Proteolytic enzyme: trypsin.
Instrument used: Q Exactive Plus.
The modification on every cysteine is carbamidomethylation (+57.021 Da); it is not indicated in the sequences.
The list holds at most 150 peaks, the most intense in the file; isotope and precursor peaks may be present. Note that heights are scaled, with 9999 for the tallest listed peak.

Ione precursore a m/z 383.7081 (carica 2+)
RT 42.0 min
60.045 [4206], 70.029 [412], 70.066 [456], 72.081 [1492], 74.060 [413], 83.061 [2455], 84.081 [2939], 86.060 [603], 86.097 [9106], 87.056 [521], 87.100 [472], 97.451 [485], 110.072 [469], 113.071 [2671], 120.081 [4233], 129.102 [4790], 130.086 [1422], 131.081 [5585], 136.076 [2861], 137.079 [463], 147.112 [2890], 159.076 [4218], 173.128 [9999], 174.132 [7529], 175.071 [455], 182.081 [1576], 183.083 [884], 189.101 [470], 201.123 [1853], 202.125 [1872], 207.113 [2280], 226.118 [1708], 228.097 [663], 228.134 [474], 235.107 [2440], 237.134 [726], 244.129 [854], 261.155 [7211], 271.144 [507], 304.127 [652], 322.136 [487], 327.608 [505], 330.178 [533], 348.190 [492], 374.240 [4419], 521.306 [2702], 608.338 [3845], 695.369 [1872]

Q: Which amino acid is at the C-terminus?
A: It is lysine (K).

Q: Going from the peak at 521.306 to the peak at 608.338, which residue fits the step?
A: Difference 87.032, in line with serine (S) (residue mass 87.032).

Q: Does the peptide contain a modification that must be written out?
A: No.

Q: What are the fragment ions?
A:
147.112 y1 +K
261.155 y2 +N
374.240 y3 +L
521.306 y4 +F
608.338 y5 +S
695.369 y6 +S
348.190 y6++
159.076 b2 +AS
129.102 y1-H2O
130.086 y1-NH3
244.129 y2-NH3
228.097 b3-H2O
131.081 a2
175.071 SS internal
207.113 SF-CO internal
228.134 LN internal
235.107 SF internal
304.127 SSF-H2O internal
322.136 SSF internal
60.045 S immonium
84.081 K-NH3 immonium
86.097 L/I immonium
87.056 N immonium
120.081 F immonium
87.100 L/I immonium M+1

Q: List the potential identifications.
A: ASSFLNK
Certainty: 99%
Runners-up: none found

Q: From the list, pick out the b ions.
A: b2.